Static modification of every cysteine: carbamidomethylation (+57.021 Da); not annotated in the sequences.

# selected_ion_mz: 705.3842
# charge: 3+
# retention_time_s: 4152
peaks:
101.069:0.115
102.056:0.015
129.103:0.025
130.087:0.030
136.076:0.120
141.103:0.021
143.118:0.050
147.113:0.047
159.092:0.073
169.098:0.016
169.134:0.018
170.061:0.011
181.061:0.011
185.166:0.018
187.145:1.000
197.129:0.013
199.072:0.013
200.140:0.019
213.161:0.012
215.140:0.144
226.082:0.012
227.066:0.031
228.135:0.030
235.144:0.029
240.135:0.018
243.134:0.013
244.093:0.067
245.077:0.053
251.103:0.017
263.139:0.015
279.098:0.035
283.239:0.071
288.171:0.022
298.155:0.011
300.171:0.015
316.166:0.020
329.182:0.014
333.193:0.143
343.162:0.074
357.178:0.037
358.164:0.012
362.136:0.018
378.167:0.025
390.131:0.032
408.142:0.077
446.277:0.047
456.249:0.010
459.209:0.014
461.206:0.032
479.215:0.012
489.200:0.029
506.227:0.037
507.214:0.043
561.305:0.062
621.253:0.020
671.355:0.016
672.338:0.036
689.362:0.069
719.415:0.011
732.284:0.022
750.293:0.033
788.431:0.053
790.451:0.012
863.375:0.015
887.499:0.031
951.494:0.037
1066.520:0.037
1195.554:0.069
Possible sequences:
* IVASPTAGSCGILPAALGSMIK (uncertain, 60%)
Observed mass: 2113.131 Da
What each peak is: 129.103 (y1-H2O), 130.087 (y1-NH3), 147.113 (y1), 185.166 (a2), 213.161 (b2), 719.415 (y7), 790.451 (y8), 887.499 (y9), 951.494 (y20^2)
Probably mixed in: TIEDYVQDIWK, 2+, precursor 705.35. Ions: 215.140 (b2), 333.193 (y2), 446.277 (y3), 459.209 (b4), 561.305 (y4), 689.362 (y5), 788.431 (y6), 1066.520 (y8)

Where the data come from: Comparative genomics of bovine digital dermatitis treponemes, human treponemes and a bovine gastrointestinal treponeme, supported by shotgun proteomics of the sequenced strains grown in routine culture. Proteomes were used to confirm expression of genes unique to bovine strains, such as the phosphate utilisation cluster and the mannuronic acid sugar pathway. Experimental condition: material: cell pellet. Digestion: trypsin. Instrument | Q Exactive.